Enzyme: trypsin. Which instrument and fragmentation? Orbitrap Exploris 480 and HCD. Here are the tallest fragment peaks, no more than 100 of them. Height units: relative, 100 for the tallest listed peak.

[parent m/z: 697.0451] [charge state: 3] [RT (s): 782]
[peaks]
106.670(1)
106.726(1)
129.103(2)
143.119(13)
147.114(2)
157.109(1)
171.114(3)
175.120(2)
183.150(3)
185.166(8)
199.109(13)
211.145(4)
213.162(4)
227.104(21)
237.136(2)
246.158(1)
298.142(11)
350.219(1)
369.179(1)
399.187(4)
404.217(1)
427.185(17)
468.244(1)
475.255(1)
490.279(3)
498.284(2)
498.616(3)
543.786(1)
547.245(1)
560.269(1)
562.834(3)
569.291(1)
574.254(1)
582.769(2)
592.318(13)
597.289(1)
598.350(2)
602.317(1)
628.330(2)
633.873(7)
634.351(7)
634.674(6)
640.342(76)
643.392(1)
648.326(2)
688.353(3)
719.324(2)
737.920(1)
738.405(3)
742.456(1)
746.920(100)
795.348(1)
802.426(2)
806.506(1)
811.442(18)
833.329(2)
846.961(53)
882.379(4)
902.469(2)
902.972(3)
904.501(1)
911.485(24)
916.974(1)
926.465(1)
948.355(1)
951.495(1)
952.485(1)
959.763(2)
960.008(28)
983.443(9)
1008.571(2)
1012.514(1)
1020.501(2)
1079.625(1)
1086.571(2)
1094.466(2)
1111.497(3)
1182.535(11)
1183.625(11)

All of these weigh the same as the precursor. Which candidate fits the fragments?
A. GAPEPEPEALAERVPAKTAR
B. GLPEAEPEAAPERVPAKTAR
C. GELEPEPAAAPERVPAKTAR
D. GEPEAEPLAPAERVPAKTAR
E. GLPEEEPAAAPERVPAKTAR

B, that is, GLPEAEPEAAPERVPAKTAR. The b and y ions that match come to 4 for A, 15 for B, 7 for C, 6 for D and 11 for E.

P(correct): 99%
Identified fragments:
y(14)++	746.920
y(18)+++	640.342
y(16)++	846.961
y(18)++	960.008
y(17)++	911.485
PE internal	227.104
y(15)++	811.442
PEAE internal	427.185
PE-CO internal	199.109
a(2)	143.119
PEA internal	298.142
y(12)++	633.873
LP internal	211.145
b(2)	171.114
y(10)++	562.834
LP-CO internal	183.150
y(17)-NH3++	902.972
y(14)-NH3++	738.405
y(17)-H2O++	902.469
y(1)	175.120
y(11)++	598.350
b(6)	597.289
y(2)	246.158
y(14)-H2O++	737.920
y(1)-H2O	157.109
y(18)-NH3++	951.495
y(6)	643.392
PEAA internal	369.179
b(5)	468.244
y(7)	742.456
Likely also present: VIAQTYDEAGAEK/2 at m/z 697.85, with y(1) 147.114, b(2) 213.162, y(4) 404.217, y(5) 475.255, y(7) 719.324, y(9) 983.443, y(10) 1111.497, y(11) 1182.535